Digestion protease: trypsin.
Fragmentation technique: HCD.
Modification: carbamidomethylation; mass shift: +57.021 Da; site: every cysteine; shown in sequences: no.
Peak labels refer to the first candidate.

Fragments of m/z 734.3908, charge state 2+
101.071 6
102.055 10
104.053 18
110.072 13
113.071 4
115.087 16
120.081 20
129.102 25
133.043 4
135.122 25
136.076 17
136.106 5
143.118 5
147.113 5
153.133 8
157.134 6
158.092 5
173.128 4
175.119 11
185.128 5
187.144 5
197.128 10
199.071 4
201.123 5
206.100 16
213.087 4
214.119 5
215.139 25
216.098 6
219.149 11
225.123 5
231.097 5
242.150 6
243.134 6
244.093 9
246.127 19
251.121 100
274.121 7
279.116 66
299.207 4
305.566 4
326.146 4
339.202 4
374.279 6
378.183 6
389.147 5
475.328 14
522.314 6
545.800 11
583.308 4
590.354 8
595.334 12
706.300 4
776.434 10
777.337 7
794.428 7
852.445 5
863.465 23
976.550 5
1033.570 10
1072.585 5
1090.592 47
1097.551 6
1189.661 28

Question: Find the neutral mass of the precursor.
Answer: It is 1466.767 Da, since (m/z − 1.00728) × 2 gives that value.

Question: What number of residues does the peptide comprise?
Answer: It has 13 residues.

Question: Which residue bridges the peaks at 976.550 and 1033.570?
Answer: Here the gap is 57.020, a match for glycine (G) with its residue mass of 57.021.

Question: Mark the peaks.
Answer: y(1) +K[Label:13C(6)] = 153.133, y(3) +SK[Label:13C(6)] = 374.279, y(4) +T = 475.328, y(5) +D = 590.354, y(6) +W = 776.434, y(7) +S = 863.465, y(8) +L = 976.550, y(9) +G = 1033.570, y(10) +G = 1090.592, y(10)++ = 545.800, y(11) +V = 1189.661, y(11)++ = 595.334, b(2) +MF = 279.116, b(3) +V = 378.183, y(1)-H2O = 135.122, y(1)-NH3 = 136.106, y(10)-H2O = 1072.585, a(2) = 251.121, int(LS-CO) = 173.128, int(LS) = 201.123, int(VGG) = 214.119, int(SWD) = 389.147, immonium M = 104.053, immonium F = 120.081

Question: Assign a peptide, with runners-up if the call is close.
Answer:
1) MFVGGLSWDTSK[Label:13C(6)]K[Label:13C(6)] 99%

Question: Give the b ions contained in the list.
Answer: b2 and b3.